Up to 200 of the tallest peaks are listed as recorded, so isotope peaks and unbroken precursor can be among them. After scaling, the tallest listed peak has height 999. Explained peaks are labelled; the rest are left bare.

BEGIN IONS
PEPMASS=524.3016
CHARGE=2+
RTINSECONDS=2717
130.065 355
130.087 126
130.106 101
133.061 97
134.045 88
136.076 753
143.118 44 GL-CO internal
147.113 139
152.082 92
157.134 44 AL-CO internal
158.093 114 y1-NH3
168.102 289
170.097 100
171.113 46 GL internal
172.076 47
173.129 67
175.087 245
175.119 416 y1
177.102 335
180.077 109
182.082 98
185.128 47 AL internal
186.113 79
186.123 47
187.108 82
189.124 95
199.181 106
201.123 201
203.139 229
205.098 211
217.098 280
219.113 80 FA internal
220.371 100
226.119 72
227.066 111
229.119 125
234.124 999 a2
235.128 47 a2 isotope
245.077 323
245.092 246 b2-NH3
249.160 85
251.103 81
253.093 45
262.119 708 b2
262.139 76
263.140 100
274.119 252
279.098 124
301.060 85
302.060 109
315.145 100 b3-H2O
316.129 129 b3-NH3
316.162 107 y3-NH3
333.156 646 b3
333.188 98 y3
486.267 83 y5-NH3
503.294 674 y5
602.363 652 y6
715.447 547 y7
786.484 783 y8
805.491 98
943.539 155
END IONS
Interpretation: NFALVGLGTR (secure)
Mass error: +1.3 ppm
Share of listed intensity explained: 51%
Backbone bonds with an ion: 6 of 9
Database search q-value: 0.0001
Observed mass: 1046.589 Da

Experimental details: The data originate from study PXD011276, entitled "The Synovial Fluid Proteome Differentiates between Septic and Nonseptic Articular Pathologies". organism=Equus caballus. Sample details: material: synovial fluid; health: healthy; collection: post mortem, abattoir; extract: ProteoMiner low-abundance protein enrichment, on-bead tryptic digest. Proteins were digested with trypsin. Instrument for these spectra: Q Exactive.